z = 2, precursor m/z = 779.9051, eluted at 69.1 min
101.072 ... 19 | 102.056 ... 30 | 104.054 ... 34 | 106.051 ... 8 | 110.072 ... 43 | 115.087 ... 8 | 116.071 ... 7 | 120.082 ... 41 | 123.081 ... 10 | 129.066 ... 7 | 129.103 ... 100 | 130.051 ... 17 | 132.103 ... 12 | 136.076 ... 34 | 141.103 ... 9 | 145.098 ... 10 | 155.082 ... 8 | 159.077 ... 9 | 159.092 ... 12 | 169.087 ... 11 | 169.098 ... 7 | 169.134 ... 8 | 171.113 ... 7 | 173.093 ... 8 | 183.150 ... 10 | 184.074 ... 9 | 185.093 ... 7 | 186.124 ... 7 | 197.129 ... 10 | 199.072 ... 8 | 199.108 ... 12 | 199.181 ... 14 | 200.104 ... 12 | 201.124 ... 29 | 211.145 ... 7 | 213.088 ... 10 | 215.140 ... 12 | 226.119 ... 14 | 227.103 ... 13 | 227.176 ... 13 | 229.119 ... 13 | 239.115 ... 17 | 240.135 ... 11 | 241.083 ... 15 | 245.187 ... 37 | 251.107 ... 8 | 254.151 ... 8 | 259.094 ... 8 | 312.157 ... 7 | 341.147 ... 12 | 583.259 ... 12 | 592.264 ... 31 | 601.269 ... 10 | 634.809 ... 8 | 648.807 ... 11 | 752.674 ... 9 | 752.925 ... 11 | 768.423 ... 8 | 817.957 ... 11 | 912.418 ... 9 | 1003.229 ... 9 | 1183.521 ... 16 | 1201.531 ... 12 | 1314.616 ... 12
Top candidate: THSLGGGTGSGMGTLLI
Assignment confidence: highly likely
PTMs: none
Calculated monoisotopic mass: 1557.7821 Da
Mass error: +8.7 ppm
Intensity explained: 27%
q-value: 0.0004
Measured neutral mass: 1557.796 Da
Residues whose order the peaks leave open: T1-H2, S3-G11, M12-T14
Fragment assignments:
ion	m/z
imm(M)	104.054
imm(H)	110.072
y1	132.103
y2-H2O	227.176
b2	239.115
y2	245.187
b14-H2O++	592.264
b14++	601.269
b15-H2O++	648.807
b11	912.418
b14-H2O	1183.521
b14	1201.531
b15	1314.616

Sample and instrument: Sample organism: Mus musculus. Conditions of this sample: material: brain; strain: C57BL/KS; genotype: Lepr db/+; health: lean control; time: age 15 weeks. The analysis was done without digesting the sample with a protease. The experiment used HCD for fragmentation.